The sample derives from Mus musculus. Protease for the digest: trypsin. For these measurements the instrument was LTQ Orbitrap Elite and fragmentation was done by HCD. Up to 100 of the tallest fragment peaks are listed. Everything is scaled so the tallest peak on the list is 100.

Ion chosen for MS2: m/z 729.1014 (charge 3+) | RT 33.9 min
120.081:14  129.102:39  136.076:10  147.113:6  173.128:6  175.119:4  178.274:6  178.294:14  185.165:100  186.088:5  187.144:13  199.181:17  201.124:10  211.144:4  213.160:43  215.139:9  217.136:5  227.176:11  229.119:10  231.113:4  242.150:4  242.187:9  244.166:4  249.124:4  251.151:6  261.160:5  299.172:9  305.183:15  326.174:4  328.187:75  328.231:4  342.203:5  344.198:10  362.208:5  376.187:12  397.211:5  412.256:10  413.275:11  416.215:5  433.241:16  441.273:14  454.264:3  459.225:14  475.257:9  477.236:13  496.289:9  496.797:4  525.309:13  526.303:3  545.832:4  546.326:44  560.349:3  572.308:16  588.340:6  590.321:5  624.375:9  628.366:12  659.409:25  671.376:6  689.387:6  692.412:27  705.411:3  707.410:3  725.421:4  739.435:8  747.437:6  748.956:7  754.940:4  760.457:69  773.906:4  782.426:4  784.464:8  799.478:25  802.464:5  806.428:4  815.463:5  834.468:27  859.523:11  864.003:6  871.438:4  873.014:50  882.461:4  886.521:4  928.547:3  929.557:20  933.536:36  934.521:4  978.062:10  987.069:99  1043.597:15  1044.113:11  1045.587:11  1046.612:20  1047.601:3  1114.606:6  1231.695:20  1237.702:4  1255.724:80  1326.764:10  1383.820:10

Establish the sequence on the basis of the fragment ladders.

The 3+ precursor at m/z 729.1014 corresponds to a neutral mass of 2184.282 Da.

Beginning at water plus a proton (19.018), read the y ions from the C-terminus:
y1 147.113: +128.095 = K
y3 305.183: +158.070 = possibly A + S, or G + T (order not shown)
y4 433.241: +128.058 = Q
y5 546.326: +113.085 = L/I
y6 659.409: +113.083 = L/I
y7 760.457: +101.048 = T
y8 859.523: +99.066 = V
y(n) 1045.587: +186.064 = possibly W, or A + D, or E + G (order not shown)
y(n) 1383.820: +338.233 = an open gap
MH+ exceeds the last y ion by 801.47, corresponding to an open gap

b ladder (N-terminus first), start = proton (1.007):
b2 213.160: +212.153 = possibly L/I + V (order not shown)
b3 328.187: +115.027 = D
b4 441.273: +113.086 = L/I
b5 588.340: +147.067 = F
b6 689.387: +101.047 = T
b7 802.464: +113.077 = L/I
b(n) 1255.724: +453.260 = an open gap
b(n) 1326.764: +71.040 = A

The complement of y 1045.587 lies 115.01 from b 1255.724: D

Result: [212.153]DLFTL[338.233]DAVTLLQ[158.070]K, incomplete where a mass is shown. L stands for leucine or isoleucine, which have the same mass.

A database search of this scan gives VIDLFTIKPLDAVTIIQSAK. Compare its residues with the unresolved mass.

VI weighs 212.152, for the gap of 212.153.
KPL weighs 338.232, for the gap of 338.233.
SA weighs 158.069, for the gap of 158.070.
The whole peptide comes to 2184.277 Da, against 2184.282 measured.

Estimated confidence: 99%
Annotated peaks:
120.081  imm. F
129.102  y(1)-H2O
147.113  y(1)
185.165  a(2)
187.144  int TI-CO
201.124  y(2)-NH3
211.144  int PL
213.160  b(2)
215.139  int TI
229.119  int ID
231.113  int FT-H2O
242.150  int IQ
242.187  int IK
249.124  int FT
261.160  int LF
305.183  y(3)
326.174  int PLD
328.187  b(3)
342.203  int IDL
344.198  int LFT-H2O
362.208  int LFT
376.187  int DLF
397.211  int PLDA
413.275  a(4)
416.215  y(4)-NH3
433.241  y(4)
441.273  b(4)
454.264  int KPLD
477.236  int DLFT
546.326  y(5)
588.340  b(5)
628.366  b(11)²⁺
659.409  y(6)
671.376  b(6)-H2O
689.387  b(6)
692.412  y(13)²⁺
748.956  y(14)²⁺
754.940  b(14)-H2O²⁺
760.457  y(7)
784.464  b(7)-H2O
799.478  y(15)²⁺
802.464  b(7)
859.523  y(8)
864.003  y(16)-H2O²⁺
873.014  y(16)²⁺
929.557  y(17)²⁺
978.062  y(18)-H2O²⁺
987.069  y(18)²⁺
1045.587  y(10)
1255.724  b(11)
1326.764  b(12)
1383.820  y(13)
Probably co-isolated: LIGQIVSSITASLR (2+, m/z 729.44): y(1) 175.119, b(2) 227.176, b(4) 412.256, y(7) 747.437, y(8) 834.468, y(9) 933.536, y(12) 1231.695